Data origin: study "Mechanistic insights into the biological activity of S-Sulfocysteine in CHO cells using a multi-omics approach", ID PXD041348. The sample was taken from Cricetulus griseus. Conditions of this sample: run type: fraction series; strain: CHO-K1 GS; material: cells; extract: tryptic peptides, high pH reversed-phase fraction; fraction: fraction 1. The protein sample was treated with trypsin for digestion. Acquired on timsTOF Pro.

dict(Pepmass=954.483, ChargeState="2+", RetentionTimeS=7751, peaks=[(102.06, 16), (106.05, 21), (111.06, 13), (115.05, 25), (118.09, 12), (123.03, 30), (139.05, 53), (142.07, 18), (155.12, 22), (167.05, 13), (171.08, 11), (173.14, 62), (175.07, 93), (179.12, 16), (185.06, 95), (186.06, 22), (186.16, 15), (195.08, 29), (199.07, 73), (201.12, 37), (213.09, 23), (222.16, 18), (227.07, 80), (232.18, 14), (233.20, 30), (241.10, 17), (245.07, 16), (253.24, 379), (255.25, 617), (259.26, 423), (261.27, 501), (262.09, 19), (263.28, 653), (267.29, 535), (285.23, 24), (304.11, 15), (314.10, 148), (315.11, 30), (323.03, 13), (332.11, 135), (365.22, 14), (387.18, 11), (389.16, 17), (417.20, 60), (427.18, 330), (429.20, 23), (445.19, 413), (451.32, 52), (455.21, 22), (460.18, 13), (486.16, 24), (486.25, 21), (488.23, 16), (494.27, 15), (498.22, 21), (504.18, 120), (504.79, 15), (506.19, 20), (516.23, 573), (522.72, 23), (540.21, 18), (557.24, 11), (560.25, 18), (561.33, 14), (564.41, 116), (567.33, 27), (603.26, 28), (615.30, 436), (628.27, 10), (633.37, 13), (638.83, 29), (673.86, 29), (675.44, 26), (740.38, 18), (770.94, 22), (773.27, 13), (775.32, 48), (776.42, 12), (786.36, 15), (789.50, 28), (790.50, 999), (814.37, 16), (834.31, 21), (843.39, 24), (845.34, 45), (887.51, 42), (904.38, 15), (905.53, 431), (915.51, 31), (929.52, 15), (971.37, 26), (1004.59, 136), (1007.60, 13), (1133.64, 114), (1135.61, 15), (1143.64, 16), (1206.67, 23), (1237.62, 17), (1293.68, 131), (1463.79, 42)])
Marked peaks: {"451.32": "y1 +K(+304.21)", "564.41": "y2 +L", "790.50": "y4 +PE", "905.53": "y5 +D", "1004.59": "y6 +V", "1133.64": "y7 +E", "567.33": "y7^2+", "1293.68": "y8 +C(+57.02)", "1463.79": "y10 +AV", "245.07": "b2 +(+42.01)-SD", "332.11": "b3 +S", "445.19": "b4 +L", "516.23": "b5 +A", "615.30": "b6 +V", "775.32": "b7 +C(+57.02)", "904.38": "b8 +E", "675.44": "y3-H2O", "887.51": "y5-H2O", "638.83": "y8-NH3^2+", "227.07": "b2-H2O", "314.10": "b3-H2O", "427.18": "b4-H2O", "498.22": "b5-H2O", "102.06": "a1", "304.11": "a3", "417.20": "a4", "201.12": "int SL", "387.18": "int DSLA", "455.21": "int DPEL", "504.18": "int C(+57.02)EVD"}
Call: (+42.01)-SDSLAVC(+57.02)EVDPELK(+304.21)
Confidence: 99%
Modified residues: acetylation on the N-terminus, carbamidomethylation on C7 and a TMTpro tag on K14; Molecular formula: C75[13C]7H135N17[15N]2O30S; Theoretical neutral mass: 1906.9518 Da; Explained intensity: 50%; Neutral mass: 1906.951 Da; Order not fixed by the main ion series: S1-D2, P11-E12